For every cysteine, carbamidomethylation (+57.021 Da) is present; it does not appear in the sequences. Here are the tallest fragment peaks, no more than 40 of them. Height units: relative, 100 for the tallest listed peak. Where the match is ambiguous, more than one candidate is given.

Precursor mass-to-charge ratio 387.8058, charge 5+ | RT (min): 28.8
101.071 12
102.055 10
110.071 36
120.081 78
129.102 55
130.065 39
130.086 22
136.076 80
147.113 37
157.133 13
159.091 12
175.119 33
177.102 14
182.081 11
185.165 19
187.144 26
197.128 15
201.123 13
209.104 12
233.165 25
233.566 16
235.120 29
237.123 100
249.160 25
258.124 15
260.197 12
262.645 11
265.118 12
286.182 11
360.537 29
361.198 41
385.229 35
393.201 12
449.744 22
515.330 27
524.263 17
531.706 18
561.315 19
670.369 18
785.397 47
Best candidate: TAHEIDDPHVIKDFAVK
Probability correct: 0.60
Competing matches: -
Marked peaks: 147.113 is y1 | 385.229 is y10 3+ | 129.102 is y1-H2O | 130.086 is y1-NH3 | 102.055 is imm(E) | 110.071 is imm(H) | 120.081 is imm(F)

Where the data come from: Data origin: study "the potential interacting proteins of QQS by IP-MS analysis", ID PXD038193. Organism(s): Arabidopsis thaliana. Sample details: material: anthers; time: flower stage 12-15; genotype: wild type; extract: anti-FLAG immunoprecipitation. Proteolytic enzyme: trypsin. Mass spectrometer LTQ, fragmentation HCD.